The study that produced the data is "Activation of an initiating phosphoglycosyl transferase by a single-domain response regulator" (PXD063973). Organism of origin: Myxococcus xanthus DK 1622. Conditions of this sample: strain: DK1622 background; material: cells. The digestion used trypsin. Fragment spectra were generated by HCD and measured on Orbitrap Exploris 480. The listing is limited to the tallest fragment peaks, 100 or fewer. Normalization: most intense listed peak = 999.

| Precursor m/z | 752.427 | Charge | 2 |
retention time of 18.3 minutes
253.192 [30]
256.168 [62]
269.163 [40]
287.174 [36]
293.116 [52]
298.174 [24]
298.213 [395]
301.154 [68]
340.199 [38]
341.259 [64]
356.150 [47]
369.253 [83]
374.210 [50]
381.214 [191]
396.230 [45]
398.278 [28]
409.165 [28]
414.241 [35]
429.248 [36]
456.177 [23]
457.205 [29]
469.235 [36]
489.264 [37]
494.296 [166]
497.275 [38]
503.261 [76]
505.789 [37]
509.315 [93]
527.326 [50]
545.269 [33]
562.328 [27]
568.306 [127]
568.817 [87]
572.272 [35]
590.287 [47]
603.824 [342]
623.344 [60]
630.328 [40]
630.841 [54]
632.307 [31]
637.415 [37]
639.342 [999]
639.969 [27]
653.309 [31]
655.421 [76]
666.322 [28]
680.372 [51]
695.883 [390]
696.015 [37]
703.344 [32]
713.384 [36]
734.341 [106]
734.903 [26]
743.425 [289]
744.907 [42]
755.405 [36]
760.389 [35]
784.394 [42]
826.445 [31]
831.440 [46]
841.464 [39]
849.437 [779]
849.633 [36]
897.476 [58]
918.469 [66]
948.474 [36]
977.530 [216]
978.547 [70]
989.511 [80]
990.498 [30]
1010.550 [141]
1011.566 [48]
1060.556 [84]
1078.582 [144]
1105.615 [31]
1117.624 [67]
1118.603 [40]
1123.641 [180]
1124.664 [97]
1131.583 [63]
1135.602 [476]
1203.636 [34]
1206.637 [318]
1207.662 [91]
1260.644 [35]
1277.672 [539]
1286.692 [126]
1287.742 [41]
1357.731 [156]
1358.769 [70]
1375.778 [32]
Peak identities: 381.214 = y3 +YAK, 494.296 = y4 +L, 623.344 = y5 +E, 849.437 = y7 +PE, 977.530 = y8 +K, 489.264 = y8^2, 1078.582 = y9 +T, 1135.602 = y10 +G, 568.306 = y10^2, 1206.637 = y11 +A, 603.824 = y11^2, 1277.672 = y12 +A, 639.342 = y12^2, 695.883 = y13^2 +L, 298.213 = b3 +LLA, 369.253 = b4 +A, 527.326 = b6 +GT, 655.421 = b7 +K, 1010.550 = b10 +PEE, 505.789 = b10^2, 1123.641 = b11 +L, 562.328 = b11^2, 1286.692 = b12 +Y, 1357.731 = b13 +A, 831.440 = y7-H2O, 1060.556 = y9-H2O, 1260.644 = y12-NH3, 630.328 = y12-H2O^2, 509.315 = b6-H2O, 637.415 = b7-H2O, 497.275 = b10-NH3^2, 1105.615 = b11-H2O, 743.425 = prec-H2O^2, 256.168 = internal-LAA, 269.163 = internal-GTK-H2O, 287.174 = internal-GTK, 301.154 = internal-AAGT
Best hit: LLAAGTKPEELYAK
Conf.: 99%
Runners-up: none
Modifications: none
Calculated mass: 1502.8344 Da
Explained intensity: 74%
Protein match: DSBA-like thioredoxin domain protein (MXAN_3206, Q1D7G6)
Measured neutral mass: 1502.839 Da